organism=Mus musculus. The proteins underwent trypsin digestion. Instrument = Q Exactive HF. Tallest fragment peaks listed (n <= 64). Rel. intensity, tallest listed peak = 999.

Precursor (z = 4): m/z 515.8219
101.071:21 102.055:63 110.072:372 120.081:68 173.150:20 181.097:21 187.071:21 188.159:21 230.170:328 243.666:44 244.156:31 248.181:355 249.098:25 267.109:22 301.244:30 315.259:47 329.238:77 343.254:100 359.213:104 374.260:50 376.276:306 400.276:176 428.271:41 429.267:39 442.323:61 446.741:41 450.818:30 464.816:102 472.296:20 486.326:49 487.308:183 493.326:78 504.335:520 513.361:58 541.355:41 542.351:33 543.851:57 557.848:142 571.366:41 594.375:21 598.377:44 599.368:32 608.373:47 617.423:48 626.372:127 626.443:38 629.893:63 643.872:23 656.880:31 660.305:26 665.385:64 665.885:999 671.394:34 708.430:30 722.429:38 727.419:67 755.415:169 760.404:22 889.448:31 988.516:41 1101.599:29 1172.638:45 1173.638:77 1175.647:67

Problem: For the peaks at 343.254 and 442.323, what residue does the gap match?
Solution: Here the gap is 99.069, a match for valine (V) with its residue mass of 99.068.

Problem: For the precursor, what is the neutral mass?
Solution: The expression (m/z − 1.00728) × 4 evaluates to 2059.258 Da.

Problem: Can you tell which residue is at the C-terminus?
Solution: Lysine, written K.

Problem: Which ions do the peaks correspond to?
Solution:
376.28,y1
504.34,y2
617.42,y3
343.25,b1
442.32,b2
571.37,b3
464.82,b4^2
493.33,b5^2
557.85,b6^2
608.37,b7^2
665.89,b8^2
722.43,b9^2
486.33,y2-H2O
487.31,y2-NH3
244.16,y2-NH3^2
599.37,b7-H2O^2
656.88,b8-H2O^2
315.26,a1
187.07,int(GE)
101.07,immonium Q
102.06,immonium E
230.17,tag ion

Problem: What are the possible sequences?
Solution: (+229.16)-LVEK(+229.16)GETDLIQK(+229.16) (99%)

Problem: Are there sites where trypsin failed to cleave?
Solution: n = 1; after K4.

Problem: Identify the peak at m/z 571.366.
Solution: Ion: b3. m/z: 571.366. Corresponds to the first 3 residues (LVE), charge 1+.

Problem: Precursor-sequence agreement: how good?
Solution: The calculated m/z equals 515.8197; accordingly, the error equals +4.2 ppm.